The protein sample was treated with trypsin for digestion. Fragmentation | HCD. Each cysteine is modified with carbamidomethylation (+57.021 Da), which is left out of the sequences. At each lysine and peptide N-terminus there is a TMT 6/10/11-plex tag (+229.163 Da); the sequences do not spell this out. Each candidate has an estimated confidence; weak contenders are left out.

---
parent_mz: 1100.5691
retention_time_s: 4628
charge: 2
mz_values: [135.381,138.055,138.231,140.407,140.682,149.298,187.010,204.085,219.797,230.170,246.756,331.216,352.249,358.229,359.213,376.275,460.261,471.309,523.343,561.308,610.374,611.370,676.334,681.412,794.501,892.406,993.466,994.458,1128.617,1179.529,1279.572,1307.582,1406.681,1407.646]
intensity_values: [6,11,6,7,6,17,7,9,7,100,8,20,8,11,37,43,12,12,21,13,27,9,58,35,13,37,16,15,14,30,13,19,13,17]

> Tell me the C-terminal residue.
K = lysine.

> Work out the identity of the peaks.
376.275,y1
523.343,y2
610.374,y3
681.412,y4
794.501,y5
359.213,b1
460.261,b2
561.308,b3
676.334,b4
892.406,b6
993.466,b7
1179.529,b9
1307.582,b10
331.216,a1
230.170,tag ion

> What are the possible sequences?
#1 ETTDTDTADQVIASFK (prob. 0.99)

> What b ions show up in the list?
b1, b2, b3, b4, b6, b7, b9 and b10.

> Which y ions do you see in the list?
y1, y2, y3, y4 and y5.